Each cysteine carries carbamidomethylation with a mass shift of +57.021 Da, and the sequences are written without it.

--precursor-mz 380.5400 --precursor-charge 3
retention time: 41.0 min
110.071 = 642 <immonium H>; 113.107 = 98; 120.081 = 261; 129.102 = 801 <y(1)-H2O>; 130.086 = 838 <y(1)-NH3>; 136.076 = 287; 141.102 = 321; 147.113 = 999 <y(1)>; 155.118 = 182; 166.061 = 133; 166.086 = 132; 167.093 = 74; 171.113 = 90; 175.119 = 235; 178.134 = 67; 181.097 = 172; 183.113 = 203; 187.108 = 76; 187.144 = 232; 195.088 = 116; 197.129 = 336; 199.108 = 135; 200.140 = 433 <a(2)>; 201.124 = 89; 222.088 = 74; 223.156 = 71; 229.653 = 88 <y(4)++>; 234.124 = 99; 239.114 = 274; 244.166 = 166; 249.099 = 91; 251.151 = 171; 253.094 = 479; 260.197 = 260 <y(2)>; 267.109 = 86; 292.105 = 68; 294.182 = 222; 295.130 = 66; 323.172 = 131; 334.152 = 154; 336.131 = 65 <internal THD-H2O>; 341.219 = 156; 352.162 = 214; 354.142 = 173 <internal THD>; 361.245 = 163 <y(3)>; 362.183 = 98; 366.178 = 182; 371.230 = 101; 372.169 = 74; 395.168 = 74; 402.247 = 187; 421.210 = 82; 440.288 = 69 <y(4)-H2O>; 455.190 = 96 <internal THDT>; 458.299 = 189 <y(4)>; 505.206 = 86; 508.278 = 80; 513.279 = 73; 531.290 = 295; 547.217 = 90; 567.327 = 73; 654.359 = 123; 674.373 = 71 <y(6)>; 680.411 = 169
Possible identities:
* NLTHDTPTIK	very high
PTMs: none
Chemical formula: C49H82N14O17
Theoretical neutral mass: 1138.5982 Da
Precursor mass error: -0.1 ppm
Matched intensity: 39%
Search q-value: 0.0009
From protein: Oxidoreductase, 2-nitropropane dioxygenase family protein (HMPREF0397_0307, D5RAS2)
Protein's organism: Fusobacterium nucleatum
Observed mass: 1138.598 Da

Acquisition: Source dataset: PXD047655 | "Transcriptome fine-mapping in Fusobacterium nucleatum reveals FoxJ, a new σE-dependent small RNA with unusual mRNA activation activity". The sample was prepared from Fusobacterium nucleatum subsp. nucleatum ATCC 23726. Conditions of this sample: strain: ATCC 23726; material: cells; genome: NZ_CP028109.1. Proteins were proteolysed with trypsin. For these measurements the instrument was Orbitrap Fusion and fragmentation was done by HCD.